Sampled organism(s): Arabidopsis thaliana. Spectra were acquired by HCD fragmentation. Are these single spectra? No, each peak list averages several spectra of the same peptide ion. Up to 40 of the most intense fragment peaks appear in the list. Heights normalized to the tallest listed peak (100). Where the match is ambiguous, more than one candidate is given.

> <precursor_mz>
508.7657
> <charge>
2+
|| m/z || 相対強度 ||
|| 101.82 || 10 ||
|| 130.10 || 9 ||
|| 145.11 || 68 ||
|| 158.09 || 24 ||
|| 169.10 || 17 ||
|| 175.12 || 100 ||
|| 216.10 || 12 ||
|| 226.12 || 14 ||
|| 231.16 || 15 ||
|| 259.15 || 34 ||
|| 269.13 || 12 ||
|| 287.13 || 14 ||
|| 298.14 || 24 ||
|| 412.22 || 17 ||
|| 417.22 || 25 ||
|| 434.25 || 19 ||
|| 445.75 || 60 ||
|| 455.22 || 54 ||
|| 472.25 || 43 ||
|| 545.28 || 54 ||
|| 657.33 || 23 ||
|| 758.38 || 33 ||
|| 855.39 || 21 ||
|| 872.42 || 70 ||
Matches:
1. [+144.1021]-NTGQPAER: 99%
Chemical formula: C38[13C]3H69N14[15N]O15 | Intensity explained: 70% | Order not fixed by the main ion series: P5-E7
Peak annotations:
intact tag: 145.11
y1-NH3: 158.09
int. PA: 169.10
y1: 175.12
int. QP: 226.12
a1: 231.16
b1: 259.15
y2-NH3: 287.13
int. PAE: 298.14
b3: 417.22
y4-NH3: 455.22
y4: 472.25
b4: 545.28
y6: 657.33
y7: 758.38